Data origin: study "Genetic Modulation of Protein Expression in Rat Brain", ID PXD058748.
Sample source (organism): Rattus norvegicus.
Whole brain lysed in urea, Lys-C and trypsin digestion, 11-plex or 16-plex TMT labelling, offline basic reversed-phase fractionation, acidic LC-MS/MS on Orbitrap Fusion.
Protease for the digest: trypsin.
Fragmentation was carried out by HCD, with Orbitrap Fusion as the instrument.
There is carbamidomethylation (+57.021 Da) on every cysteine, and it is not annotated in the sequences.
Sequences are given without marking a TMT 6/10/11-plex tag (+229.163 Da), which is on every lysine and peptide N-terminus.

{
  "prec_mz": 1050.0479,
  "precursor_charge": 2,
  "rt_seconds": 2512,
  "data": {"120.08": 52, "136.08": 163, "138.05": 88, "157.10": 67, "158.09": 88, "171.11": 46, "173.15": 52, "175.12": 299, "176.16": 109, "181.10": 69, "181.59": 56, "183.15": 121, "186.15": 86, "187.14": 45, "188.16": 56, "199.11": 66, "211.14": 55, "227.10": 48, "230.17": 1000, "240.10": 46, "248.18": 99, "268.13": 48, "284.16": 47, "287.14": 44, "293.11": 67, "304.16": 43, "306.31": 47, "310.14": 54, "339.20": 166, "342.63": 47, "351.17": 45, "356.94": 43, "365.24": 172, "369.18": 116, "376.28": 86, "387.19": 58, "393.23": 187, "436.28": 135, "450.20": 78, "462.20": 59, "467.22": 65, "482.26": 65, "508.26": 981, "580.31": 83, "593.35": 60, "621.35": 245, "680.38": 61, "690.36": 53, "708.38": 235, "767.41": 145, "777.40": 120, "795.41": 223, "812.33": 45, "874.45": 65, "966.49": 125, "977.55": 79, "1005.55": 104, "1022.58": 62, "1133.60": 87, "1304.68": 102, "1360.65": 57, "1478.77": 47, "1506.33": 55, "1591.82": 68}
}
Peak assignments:
- y1 +R, 175.12
- y2 +E, 304.16
- y3 +Y, 467.22
- y4 +L, 580.31
- y8, 966.49
- y11 +PIQ, 1304.68
- b1 +Y, 393.23
- b2 +D, 508.26
- b3 +L, 621.35
- b4 +S, 708.38
- b5 +S, 795.41
- b7 +PI, 1005.55
- b8 +Q, 1133.60
- y1-NH3, 158.09
- y2-NH3, 287.14
- y3-NH3, 450.20
- b4-H2O, 690.36
- b5-H2O, 777.40
- b6-H2O, 874.45
- a1, 365.24
- a3, 593.35
- a4, 680.38
- a5, 767.41
- a7, 977.55
- int(PT-CO), 171.11
- int(PT-H2O), 181.10
- int(PI-CO), 183.15
- int(PT), 199.11
- int(PI), 211.14
- int(YE), 293.11
- int(PIQ), 339.20
- int(PTST), 387.19
- immonium Y, 136.08
- intact tag, 230.17
Likeliest peptide: YDLSSPIQPTSTLYER - high, 99%
Modifications: only the fixed ones; Elemental formula: C91[13C]4H148N21[15N]O31; Precursor mass error: +1.3 ppm; Matched intensity: 74%; Bonds covered: 11 of 15; Source protein: Transmembrane protein 214 (Tmem214, A1L1L2); Species: Rattus norvegicus; Observed mass: 2098.081 Da; Order not shown by the fragments: P6-I7, P9-T12